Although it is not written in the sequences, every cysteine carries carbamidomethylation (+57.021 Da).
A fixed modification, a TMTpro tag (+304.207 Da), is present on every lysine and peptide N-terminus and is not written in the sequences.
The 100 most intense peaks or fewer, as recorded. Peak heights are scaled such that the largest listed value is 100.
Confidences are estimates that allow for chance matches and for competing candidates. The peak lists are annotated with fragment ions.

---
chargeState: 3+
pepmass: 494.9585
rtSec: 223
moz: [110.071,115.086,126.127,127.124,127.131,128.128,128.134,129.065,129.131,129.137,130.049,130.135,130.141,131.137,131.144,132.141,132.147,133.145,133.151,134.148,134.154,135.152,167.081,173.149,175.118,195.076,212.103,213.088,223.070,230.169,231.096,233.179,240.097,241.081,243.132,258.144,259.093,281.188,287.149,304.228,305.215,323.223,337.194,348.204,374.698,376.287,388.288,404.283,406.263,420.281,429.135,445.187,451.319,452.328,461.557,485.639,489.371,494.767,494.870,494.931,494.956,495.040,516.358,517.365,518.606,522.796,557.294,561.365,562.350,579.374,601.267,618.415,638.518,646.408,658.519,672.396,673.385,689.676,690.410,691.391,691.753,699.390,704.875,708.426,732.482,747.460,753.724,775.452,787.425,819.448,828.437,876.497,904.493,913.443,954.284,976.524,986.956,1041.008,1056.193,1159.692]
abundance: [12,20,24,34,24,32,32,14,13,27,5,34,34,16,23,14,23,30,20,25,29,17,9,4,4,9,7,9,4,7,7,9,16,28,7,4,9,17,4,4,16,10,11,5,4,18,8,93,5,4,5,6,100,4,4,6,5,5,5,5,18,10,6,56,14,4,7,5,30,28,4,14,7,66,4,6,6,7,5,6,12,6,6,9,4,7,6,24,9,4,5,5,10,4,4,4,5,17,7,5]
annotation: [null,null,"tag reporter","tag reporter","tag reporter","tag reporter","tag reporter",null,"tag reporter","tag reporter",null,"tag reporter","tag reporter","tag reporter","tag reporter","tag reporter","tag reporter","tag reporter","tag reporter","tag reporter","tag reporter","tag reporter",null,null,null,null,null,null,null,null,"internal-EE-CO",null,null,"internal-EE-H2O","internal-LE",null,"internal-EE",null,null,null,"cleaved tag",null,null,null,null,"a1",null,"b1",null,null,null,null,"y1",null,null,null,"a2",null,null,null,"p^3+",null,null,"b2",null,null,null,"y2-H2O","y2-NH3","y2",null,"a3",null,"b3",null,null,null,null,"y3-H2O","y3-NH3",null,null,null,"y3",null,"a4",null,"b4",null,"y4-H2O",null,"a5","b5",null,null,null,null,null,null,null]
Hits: {"VLEEEQK": "98%"}
Modified residues: only the fixed ones; Error: -3.4 ppm; Bonds covered: 6 of 6; Protein: Ubiquinone biosynthesis protein COQ9, mitochondrial (COQ9, O75208)

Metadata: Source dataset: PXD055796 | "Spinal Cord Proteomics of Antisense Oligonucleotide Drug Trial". Source organism: Homo sapiens. Sample conditions: run type: fraction series; material: spinal cord tissue; extract: high-pH reversed-phase peptide fraction; fraction: 57. Cleavage enzyme: trypsin. Which instrument and fragmentation? Orbitrap Astral and HCD.